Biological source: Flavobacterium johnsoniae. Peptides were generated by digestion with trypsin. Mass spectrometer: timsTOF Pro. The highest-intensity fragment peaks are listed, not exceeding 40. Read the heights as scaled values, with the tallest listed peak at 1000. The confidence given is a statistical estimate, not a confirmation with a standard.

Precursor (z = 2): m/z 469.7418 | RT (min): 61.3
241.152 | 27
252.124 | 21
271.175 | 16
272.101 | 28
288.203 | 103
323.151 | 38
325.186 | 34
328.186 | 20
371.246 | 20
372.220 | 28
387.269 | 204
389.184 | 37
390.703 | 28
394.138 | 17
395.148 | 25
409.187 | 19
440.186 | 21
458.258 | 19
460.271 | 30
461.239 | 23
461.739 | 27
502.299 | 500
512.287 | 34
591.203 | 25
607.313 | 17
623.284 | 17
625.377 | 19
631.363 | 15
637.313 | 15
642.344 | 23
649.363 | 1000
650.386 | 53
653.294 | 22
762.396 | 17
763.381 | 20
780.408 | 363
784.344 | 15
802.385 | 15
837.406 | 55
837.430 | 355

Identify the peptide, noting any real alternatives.
TGMFDVIR
Posterior probability: 99%

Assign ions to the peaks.
288.203 y2
387.269 y3
502.299 y4
649.363 y5
325.186 y5++
780.408 y6
390.703 y6++
837.430 y7
271.175 y2-NH3
631.363 y5-H2O
762.396 y6-H2O
763.381 y6-NH3
272.101 b3-H2O
328.186 int(DVI)

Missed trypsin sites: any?
Missed cleavages: none.

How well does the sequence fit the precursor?
Theory gives m/z 469.7418; the error is then -0.1 ppm.

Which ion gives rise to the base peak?
The peak at m/z 649.363 is y5: the last 5 residues (FDVIR), charge 1+.